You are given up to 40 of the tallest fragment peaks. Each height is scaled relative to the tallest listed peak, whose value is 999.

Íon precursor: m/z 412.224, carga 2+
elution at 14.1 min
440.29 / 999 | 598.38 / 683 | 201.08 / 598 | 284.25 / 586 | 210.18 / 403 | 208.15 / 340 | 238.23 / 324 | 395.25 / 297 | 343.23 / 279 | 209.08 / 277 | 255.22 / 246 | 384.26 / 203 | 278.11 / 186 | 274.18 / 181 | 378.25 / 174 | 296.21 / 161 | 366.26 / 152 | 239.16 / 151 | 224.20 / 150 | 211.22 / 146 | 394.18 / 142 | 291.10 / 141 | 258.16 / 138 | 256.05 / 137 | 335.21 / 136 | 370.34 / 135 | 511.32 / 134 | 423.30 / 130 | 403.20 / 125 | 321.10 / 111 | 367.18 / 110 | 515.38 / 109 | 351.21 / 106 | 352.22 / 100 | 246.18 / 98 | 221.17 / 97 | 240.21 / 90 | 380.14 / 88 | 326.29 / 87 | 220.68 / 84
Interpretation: QPSAPPAR [almost certain, 99%]
Mods: none
Molecular formula: C35H58N12O11
Protein's organism: Homo sapiens
Observed mass: 822.433 Da
Matched peaks: y2 +AR at 246.18 | y3 +P at 343.23 | y4 +P at 440.29 | y5 +A at 511.32 | y6 +S at 598.38 | b4 at 384.26 | b2-H2O at 208.15 | b3-NH3 at 296.21 | b4-H2O at 366.26 | precursor-H2O 2+ at 403.20

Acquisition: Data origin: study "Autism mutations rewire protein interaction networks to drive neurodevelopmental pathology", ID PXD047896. The material is from Homo sapiens. Experimental condition: method: Orbitrap Fusion Lumos, label-free. Peptides were generated by digestion with trypsin. Note that fragmentation was by HCD. Fragment m/z values are accurate only to about 0.5.